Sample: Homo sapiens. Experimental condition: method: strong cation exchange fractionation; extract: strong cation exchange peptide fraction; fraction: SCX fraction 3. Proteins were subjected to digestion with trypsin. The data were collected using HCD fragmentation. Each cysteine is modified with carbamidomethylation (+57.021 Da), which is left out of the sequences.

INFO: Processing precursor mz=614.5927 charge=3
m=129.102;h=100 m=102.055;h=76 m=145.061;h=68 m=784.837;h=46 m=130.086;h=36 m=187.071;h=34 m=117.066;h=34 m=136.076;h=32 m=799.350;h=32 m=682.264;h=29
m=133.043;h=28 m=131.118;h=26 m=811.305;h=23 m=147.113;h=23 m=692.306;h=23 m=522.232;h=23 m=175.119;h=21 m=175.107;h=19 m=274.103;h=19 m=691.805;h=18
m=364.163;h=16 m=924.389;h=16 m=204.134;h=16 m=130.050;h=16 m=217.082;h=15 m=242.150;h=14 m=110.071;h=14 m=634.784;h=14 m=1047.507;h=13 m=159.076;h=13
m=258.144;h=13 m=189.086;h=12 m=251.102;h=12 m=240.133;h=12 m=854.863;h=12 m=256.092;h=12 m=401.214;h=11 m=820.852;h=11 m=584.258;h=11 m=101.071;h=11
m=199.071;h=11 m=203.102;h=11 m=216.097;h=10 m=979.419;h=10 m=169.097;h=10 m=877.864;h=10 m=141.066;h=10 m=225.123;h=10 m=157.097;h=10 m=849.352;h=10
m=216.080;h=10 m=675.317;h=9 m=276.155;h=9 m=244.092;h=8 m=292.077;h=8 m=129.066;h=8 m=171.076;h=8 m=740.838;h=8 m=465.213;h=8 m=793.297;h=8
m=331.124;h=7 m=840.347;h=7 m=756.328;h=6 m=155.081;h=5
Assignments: y1+ +K 147.11, y2+ +G 204.13, y3+ +C 364.16, y4+ +T 465.21, y5+ +G 522.23, y6+ +C 682.26, y7+ +E 811.31, y8+ +L 924.39, y10++ +DK 584.26, y11++ +T 634.78, y12++ +N 691.81, y13++ +E 756.33, y14++ +G 784.84, y15++ +E 849.35, y16++ +G 877.86, b2+ +SG 145.06, b3+ +E 274.10, b4+ +G 331.12, y1-H2O+ 129.10, y1-NH3+ 130.09, y7-H2O+ 793.30, y15-H2O++ 840.35, b3-H2O+ 256.09, a2+ 117.07, internal-GEG 244.09, E immonium 102.06, C(cam) immonium 133.04, y12++ 13C 692.31
Proposed sequence: SGEGENTDKLECGTCGK - 99%
Modifications: only the fixed ones; Chemical formula: C70H116N22O32S2; Calculated monoisotopic mass: 1840.7567 Da; Precursor error: -0.3 ppm; Share of listed intensity explained: 58%; Backbone bonds with an ion: 15 of 16; From protein: Zinc finger homeobox protein 4 (ZFHX4, Q86UP3); Species: Homo sapiens; Measured neutral mass: 1840.756 Da; Order not fixed by the main ion series: D8-K9